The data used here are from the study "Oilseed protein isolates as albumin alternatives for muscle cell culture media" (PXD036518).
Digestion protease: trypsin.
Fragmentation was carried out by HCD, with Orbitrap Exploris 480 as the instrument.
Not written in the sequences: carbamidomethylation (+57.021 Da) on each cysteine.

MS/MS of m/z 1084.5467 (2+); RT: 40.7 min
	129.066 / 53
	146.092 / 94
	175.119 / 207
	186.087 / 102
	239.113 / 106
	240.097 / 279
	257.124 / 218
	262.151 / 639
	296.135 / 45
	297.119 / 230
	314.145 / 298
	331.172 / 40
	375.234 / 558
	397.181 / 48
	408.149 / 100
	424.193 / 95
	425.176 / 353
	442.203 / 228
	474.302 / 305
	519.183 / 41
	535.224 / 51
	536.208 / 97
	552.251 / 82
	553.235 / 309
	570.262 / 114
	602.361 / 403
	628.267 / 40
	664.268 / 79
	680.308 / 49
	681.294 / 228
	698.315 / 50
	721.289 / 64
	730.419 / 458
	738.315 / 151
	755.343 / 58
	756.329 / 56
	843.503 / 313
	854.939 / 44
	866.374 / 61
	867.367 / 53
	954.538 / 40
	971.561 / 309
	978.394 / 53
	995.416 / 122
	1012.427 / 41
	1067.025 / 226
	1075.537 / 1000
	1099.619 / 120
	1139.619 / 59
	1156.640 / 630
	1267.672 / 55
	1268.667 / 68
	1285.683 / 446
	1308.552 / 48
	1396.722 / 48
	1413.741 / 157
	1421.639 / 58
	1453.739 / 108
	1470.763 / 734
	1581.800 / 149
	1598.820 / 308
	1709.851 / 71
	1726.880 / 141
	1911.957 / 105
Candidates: {"QQGQQQGQQ[Deamidated]GQQLQQVISR": "very strong"}
PTMs: deamidation on Q9
Calculated mass: 2167.0730 Da
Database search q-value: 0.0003
Labelled peaks:
* 175.12 = y1 +R
* 262.15 = y2 +S
* 375.23 = y3 +I
* 474.30 = y4 +V
* 602.36 = y5 +Q
* 730.42 = y6 +Q
* 843.50 = y7 +L
* 971.56 = y8 +Q
* 1099.62 = y9 +Q
* 1156.64 = y10 +G
* 1285.68 = y11 +Q[Deamidated]
* 1413.74 = y12 +Q
* 1470.76 = y13 +G
* 1598.82 = y14 +Q
* 1726.88 = y15 +Q
* 1911.96 = y17 +GQ
* 257.12 = b2 +QQ
* 314.15 = b3 +G
* 442.20 = b4 +Q
* 570.26 = b5 +Q
* 698.32 = b6 +Q
* 755.34 = b7 +G
* 954.54 = y8-NH3
* 1139.62 = y10-NH3
* 1267.67 = y11-H2O
* 1268.67 = y11-NH3
* 1396.72 = y12-NH3
* 1453.74 = y13-NH3
* 1581.80 = y14-NH3
* 1709.85 = y15-NH3
* 854.94 = y15-H2O 2+
* 239.11 = b2-H2O
* 240.10 = b2-NH3
* 296.14 = b3-H2O
* 297.12 = b3-NH3
* 424.19 = b4-H2O
* 425.18 = b4-NH3
* 552.25 = b5-H2O
* 553.24 = b5-NH3
* 680.31 = b6-H2O
* 681.29 = b6-NH3
* 738.32 = b7-NH3
* 866.37 = b8-NH3
* 995.42 = b9-NH3
* 1308.55 = b12-NH3
* 1421.64 = b13-NH3
* 1075.54 = precursor-H2O 2+
* 186.09 = int QG